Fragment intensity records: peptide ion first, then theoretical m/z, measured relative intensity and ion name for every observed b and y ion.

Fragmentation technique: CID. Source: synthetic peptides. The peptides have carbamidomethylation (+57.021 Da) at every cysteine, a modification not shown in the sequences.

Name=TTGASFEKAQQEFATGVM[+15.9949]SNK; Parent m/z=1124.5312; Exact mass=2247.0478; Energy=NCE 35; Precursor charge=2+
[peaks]
495.223|27.3% = y4
651.313|36.4% = y6
694.304|18.2% = b7
752.361|45.5% = y7
777.883|18.2% = y14^2
822.399|18.2% = b8
823.398|63.6% = y8
893.436|45.5% = b9
915.938|18.2% = y16^2
950.941|9.1% = b18^2
959.454|27.3% = y17^2
970.466|63.6% = y9
1021.495|54.5% = b10
1023.483|36.4% = y19^2
1099.509|45.5% = y10
1149.553|27.3% = b11
1227.567|36.4% = y11
1278.596|54.5% = b12
1355.626|27.3% = y12
1425.664|45.5% = b13
1426.663|100.0% = y13
1496.702|54.5% = b14
1554.758|36.4% = y14
1597.749|36.4% = b15
1683.801|18.2% = y15
1753.839|36.4% = b17
$$$$

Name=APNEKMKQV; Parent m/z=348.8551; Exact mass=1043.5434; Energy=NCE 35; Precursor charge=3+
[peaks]
118.086|1.0% = y1
169.097|2.0% = b2
253.144|2.0% = y4^2
270.642|75.0% = b5^2
317.191|1.0% = y5^2
400.210|2.0% = b7^2
438.734|29.0% = y7^2
464.239|12.0% = b8^2
487.260|100.0% = y8^2
505.280|2.0% = y4
$$$$

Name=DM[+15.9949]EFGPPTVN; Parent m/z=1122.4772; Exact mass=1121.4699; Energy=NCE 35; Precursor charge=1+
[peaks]
527.282|28.0% = y5
584.304|16.0% = y6
693.255|2.0% = b6
731.372|8.0% = y7
860.415|4.0% = y8
891.355|11.0% = b8
990.424|100.0% = b9
1007.450|2.0% = y9
$$$$

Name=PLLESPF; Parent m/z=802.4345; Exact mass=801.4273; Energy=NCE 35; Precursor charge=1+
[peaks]
263.139|12.0% = y2
324.228|10.0% = b3
350.171|7.0% = y3
453.271|24.0% = b4
479.214|2.0% = y4
540.303|100.0% = b5
592.298|4.0% = y5
637.356|18.0% = b6
705.382|2.0% = y6
$$$$

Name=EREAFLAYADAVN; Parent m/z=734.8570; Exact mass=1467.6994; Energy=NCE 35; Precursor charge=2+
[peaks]
232.129|5.0% = y2
286.151|7.0% = b2
303.166|3.0% = y3
373.695|1.0% = b6^2
409.214|2.0% = b7^2
415.194|4.0% = b3
418.193|7.0% = y4
486.231|13.0% = b4
489.230|20.0% = y5
490.745|4.0% = b8^2
526.264|10.0% = b9^2
583.777|22.0% = b10^2
619.296|82.0% = b11^2
633.299|71.0% = b5
652.294|57.0% = y6
668.830|100.0% = b12^2
670.336|21.0% = y12^2
723.331|20.0% = y7
746.383|37.0% = b6
817.420|71.0% = b7
836.415|15.0% = y8
980.484|55.0% = b8
983.483|5.0% = y9
1051.521|33.0% = b9
1054.520|3.0% = y10
1166.548|16.0% = b10
1183.563|2.0% = y11
1237.585|39.0% = b11
1336.653|20.0% = b12
$$$$

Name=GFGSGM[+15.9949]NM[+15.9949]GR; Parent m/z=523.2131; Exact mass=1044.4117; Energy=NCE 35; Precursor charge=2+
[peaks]
175.119|3.0% = y1
205.097|15.0% = b2
232.140|12.0% = y2
262.119|9.0% = b3
320.631|5.0% = y5^2
349.151|21.0% = b4
379.176|7.0% = y3
392.657|19.0% = y7^2
406.172|3.0% = b5
421.168|100.0% = y8^2
493.219|19.0% = y4
494.702|11.0% = y9^2
553.208|2.0% = b6
640.254|10.0% = y5
667.250|1.0% = b7
697.276|37.0% = y6
784.308|14.0% = y7
814.286|3.0% = b8
841.329|38.0% = y8
871.307|1.0% = b9
$$$$

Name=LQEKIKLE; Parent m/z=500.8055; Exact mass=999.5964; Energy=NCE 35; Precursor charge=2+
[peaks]
148.060|9.0% = y1
242.150|45.0% = b2
261.145|27.0% = y2
371.193|27.0% = b3
380.234|3.0% = y6^2
389.239|23.0% = y3
427.279|69.0% = b7^2
444.263|19.0% = y7^2
612.372|43.0% = b5
630.419|29.0% = y5
740.466|23.0% = b6
759.461|100.0% = y6
853.551|16.0% = b7
887.520|3.0% = y7
$$$$

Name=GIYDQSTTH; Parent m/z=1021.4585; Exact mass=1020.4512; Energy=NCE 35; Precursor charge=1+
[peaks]
334.176|4.8% = b3
358.172|18.1% = y3
445.204|53.0% = y4
449.203|7.2% = b4
573.263|80.7% = y5
577.262|21.7% = b5
664.294|21.7% = b6
688.290|55.4% = y6
765.341|24.1% = b7
851.353|100.0% = y7
866.389|60.3% = b8
964.437|1.2% = y8
$$$$

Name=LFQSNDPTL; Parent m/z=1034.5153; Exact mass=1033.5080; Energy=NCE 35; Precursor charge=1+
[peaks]
330.202|7.0% = y3
389.218|7.0% = b3
445.229|22.0% = y4
476.250|4.0% = b4
559.272|6.0% = y5
590.293|6.0% = b5
646.304|10.0% = y6
705.320|100.0% = b6
774.363|26.0% = y7
802.373|2.0% = b7
903.421|52.0% = b8
921.431|13.0% = y8
$$$$

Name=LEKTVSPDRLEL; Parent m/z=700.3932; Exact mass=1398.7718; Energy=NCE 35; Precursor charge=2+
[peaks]
243.134|5.0% = b2
371.229|11.0% = b3
371.708|2.0% = y6^2
415.224|2.0% = y7^2
435.732|4.0% = b8^2
472.277|21.0% = b4
513.783|9.0% = b9^2
515.282|1.0% = y9^2
530.330|20.0% = y4
570.325|23.0% = b10^2
571.345|27.0% = b5
579.330|82.0% = y10^2
634.846|74.0% = b11^2
643.851|35.0% = y11^2
645.357|6.0% = y5
658.377|20.0% = b6
742.409|49.0% = y6
829.441|100.0% = y7
870.457|11.0% = b8
928.510|51.0% = y8
1026.558|8.0% = b9
1029.557|64.0% = y9
1139.642|6.0% = b10
1157.652|6.0% = y10
$$$$

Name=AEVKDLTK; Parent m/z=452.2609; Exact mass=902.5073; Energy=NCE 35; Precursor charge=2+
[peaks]
147.113|8.0% = y1
201.087|33.0% = b2
248.160|5.0% = y2
272.142|1.0% = b5^2
300.155|5.0% = b3
302.687|1.0% = y5^2
352.221|100.0% = y6^2
361.245|38.0% = y3
379.208|1.0% = b7^2
416.742|11.0% = y7^2
428.250|3.0% = b4
476.271|20.0% = y4
543.277|31.0% = b5
604.366|33.0% = y5
656.361|6.0% = b6
703.435|68.0% = y6
757.409|14.0% = b7
832.477|1.0% = y7
$$$$

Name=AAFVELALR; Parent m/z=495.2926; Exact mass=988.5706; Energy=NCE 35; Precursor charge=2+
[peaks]
175.119|6.0% = y1
288.203|26.0% = y2
290.150|20.0% = b3
350.721|3.0% = y6^2
359.240|25.0% = y3
389.218|25.0% = b4
424.255|100.0% = y7^2
459.774|14.0% = y8^2
472.324|55.0% = y4
518.261|15.0% = b5
601.367|59.0% = y5
631.345|24.0% = b6
700.435|40.0% = y6
702.382|31.0% = b7
815.466|11.0% = b8
847.504|26.0% = y7
$$$$

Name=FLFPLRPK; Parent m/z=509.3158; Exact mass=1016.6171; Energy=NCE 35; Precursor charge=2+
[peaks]
244.166|3.0% = y2
261.160|39.0% = b2
305.705|8.0% = y5^2
379.240|91.0% = y6^2
400.267|2.0% = y3
408.228|19.0% = b3
435.782|5.0% = y7^2
513.351|2.0% = y4
610.404|100.0% = y5
757.472|54.0% = y6
774.466|5.0% = b6
$$$$

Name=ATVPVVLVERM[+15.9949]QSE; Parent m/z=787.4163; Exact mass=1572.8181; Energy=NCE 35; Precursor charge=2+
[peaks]
363.151|3.0% = y3
369.213|1.0% = b4
468.282|3.0% = b5
510.186|12.0% = y4
553.779|1.0% = y9^2
567.350|8.0% = b6
603.313|2.0% = y10^2
606.344|4.0% = b11^2
651.840|100.0% = y11^2
666.288|19.0% = y5
670.374|22.0% = b12^2
680.434|10.0% = b7
701.374|15.0% = y12^2
713.890|52.0% = b13^2
751.898|8.0% = y13^2
779.503|9.0% = b8
795.330|13.0% = y6
894.399|18.0% = y7
908.545|4.0% = b9
1007.483|19.0% = y8
1064.646|12.0% = b10
1106.551|8.0% = y9
1205.620|1.0% = y10
1211.682|8.0% = b11
1302.672|15.0% = y11
1339.740|4.0% = b12
$$$$